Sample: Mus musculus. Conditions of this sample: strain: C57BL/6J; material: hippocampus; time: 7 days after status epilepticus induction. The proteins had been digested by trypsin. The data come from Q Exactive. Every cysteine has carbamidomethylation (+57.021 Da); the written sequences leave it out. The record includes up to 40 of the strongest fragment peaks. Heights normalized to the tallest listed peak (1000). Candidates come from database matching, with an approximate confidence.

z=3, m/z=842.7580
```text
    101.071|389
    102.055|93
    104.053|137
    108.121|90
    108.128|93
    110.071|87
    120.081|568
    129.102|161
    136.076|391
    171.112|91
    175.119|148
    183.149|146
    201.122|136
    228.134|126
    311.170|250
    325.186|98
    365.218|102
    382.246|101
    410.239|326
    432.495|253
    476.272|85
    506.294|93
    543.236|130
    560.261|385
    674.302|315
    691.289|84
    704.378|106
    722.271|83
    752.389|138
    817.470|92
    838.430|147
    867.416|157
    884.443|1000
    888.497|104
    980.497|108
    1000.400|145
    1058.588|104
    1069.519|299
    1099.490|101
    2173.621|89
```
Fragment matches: 101.071 immonium Q; 102.055 a1; 110.071 immonium H; 129.102 y1-H2O; 136.076 immonium Y; 476.272 y4; 704.378 y6; 722.271 b6-H2O; 817.470 y7; 888.497 y8; 1000.400 b8; 1058.588 y10; 1069.519 b19^2+; 1099.490 b9
Call: EHEQTDPYVQQIAVAILDSLEK
Conf.: very likely
Modified residues: none | Elemental formula: C111H176N28O39 | Theoretical neutral mass: 2525.2649 Da | Error: -5.1 ppm | Bond coverage: 8 of 21 | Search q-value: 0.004 | Protein match: Protein zyg-11 homolog B (Zyg11b, Q3UFS0) | Order not shown by the fragments: E1-Y8, Q10-I12, A13-V14, L17-D18, L20-K22